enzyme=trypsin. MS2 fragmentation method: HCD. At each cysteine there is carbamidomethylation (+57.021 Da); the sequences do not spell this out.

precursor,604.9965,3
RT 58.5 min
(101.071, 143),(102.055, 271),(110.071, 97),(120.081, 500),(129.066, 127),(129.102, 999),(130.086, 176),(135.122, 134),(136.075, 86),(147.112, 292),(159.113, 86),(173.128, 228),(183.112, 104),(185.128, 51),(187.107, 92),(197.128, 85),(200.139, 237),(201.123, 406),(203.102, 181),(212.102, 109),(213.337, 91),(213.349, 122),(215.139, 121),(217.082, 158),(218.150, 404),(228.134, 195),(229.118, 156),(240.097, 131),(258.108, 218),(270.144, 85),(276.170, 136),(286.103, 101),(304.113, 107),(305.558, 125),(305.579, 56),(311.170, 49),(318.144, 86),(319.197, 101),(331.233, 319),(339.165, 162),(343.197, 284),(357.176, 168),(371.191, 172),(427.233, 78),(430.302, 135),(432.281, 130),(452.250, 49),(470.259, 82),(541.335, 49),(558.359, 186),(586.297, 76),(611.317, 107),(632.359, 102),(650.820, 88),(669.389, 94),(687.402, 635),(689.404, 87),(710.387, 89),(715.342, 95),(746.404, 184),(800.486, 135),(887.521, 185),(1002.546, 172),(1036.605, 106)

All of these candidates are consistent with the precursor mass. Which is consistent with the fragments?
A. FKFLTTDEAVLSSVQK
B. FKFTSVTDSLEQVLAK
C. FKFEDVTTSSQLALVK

B fits best. Tally of matched b and y ions: 3 for A, 12 for B and 3 for C.

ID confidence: very strong
Peak annotations:
* 129.10 = y_1-H2O
* 687.40 = y_6
* 120.08 = imm F
* 201.12 = y_2-NH3
* 218.15 = y_2
* 331.23 = y_3
* 147.11 = y_1
* 102.06 = imm E
* 200.14 = y_2-H2O
* 558.36 = y_5
* 887.52 = y_8
* 130.09 = y_1-NH3
* 1002.55 = y_9
* 371.19 = LEQ internal
* 357.18 = EQV internal
* 339.17 = EQV-H2O internal
* 101.07 = imm Q
* 276.17 = b_2
* 430.30 = y_4
* 800.49 = y_7
* 304.11 = TDS internal
* 611.32 = b_5
* 286.10 = TDS-H2O internal
* 669.39 = y_6-H2O
* 710.39 = b_6
* 470.26 = LEQV internal
* 541.34 = y_5-NH3